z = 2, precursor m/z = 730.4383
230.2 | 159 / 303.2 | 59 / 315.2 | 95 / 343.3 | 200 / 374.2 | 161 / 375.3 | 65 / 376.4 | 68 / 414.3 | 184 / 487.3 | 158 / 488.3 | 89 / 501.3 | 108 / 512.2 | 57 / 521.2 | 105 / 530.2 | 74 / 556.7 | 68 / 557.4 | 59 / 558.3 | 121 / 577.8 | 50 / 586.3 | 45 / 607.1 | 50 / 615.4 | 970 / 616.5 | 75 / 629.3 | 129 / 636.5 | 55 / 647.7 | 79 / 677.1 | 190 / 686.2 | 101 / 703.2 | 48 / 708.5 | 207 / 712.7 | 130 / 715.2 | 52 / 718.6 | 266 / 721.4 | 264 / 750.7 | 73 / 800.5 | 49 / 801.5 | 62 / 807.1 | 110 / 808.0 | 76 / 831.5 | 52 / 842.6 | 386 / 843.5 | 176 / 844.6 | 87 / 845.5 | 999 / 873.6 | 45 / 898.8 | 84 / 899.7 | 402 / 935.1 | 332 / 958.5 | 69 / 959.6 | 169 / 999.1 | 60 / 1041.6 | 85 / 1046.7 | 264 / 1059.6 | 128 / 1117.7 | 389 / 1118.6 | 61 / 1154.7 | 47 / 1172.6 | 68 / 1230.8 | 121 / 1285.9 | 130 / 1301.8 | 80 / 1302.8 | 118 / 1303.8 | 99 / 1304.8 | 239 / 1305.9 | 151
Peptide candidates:
- [TMT6plex]-LASGATDLTILR [99%]
Modified residues: a TMT 6/10/11-plex tag on the N-terminus | Chemical formula: C61[13C]4H115N16[15N]O20 | Theoretical neutral mass: 1458.8609 Da | Precursor error: +0.8 ppm | Matched intensity: 47% | From protein: Xanthine dehydrogenase (PAPYR_7482, A0ABQ8UD14) | Protein positions: 248-259 | Observed mass: 1458.862 Da
Peaks accounted for:
230.2 | 159 = none / 303.2 | 59 = none / 315.2 | 95 = a1 / 343.3 | 200 = b1 / 374.2 | 161 = none / 375.3 | 65 = none / 376.4 | 68 = none / 414.3 | 184 = b2 / 487.3 | 158 = none / 488.3 | 89 = none / 501.3 | 108 = b3 / 512.2 | 57 = none / 521.2 | 105 = none / 530.2 | 74 = none / 556.7 | 68 = none / 557.4 | 59 = none / 558.3 | 121 = b4 / 577.8 | 50 = none / 586.3 | 45 = none / 607.1 | 50 = none / 615.4 | 970 = y5 / 616.5 | 75 = y5 isotope / 629.3 | 129 = b5 / 636.5 | 55 = none / 647.7 | 79 = none / 677.1 | 190 = none / 686.2 | 101 = none / 703.2 | 48 = none / 708.5 | 207 = none / 712.7 | 130 = none / 715.2 | 52 = none / 718.6 | 266 = none / 721.4 | 264 = p-H2O²⁺ / 750.7 | 73 = none / 800.5 | 49 = none / 801.5 | 62 = none / 807.1 | 110 = none / 808.0 | 76 = none / 831.5 | 52 = y7 / 842.6 | 386 = none / 843.5 | 176 = none / 844.6 | 87 = none / 845.5 | 999 = b7 / 873.6 | 45 = none / 898.8 | 84 = none / 899.7 | 402 = none / 935.1 | 332 = none / 958.5 | 69 = b8 / 959.6 | 169 = y9 / 999.1 | 60 = none / 1041.6 | 85 = b9-H2O / 1046.7 | 264 = y10 / 1059.6 | 128 = b9 / 1117.7 | 389 = y11 / 1118.6 | 61 = y11 isotope / 1154.7 | 47 = b10-H2O / 1172.6 | 68 = b10 / 1230.8 | 121 = none / 1285.9 | 130 = b11 / 1301.8 | 80 = none / 1302.8 | 118 = none / 1303.8 | 99 = none / 1304.8 | 239 = none / 1305.9 | 151 = none

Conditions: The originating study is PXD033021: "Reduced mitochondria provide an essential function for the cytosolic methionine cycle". The origin of the sample is Paratrimastix pyriformis. Sample conditions: material: cells; tmt channels: differential centrifugation subcellular fractions (LOPIT). Enzyme used for proteolysis: trypsin. Peptides were fragmented with CID and the spectra were recorded on Orbitrap Fusion. MS2 resolution: low (0.5 m/z tolerance).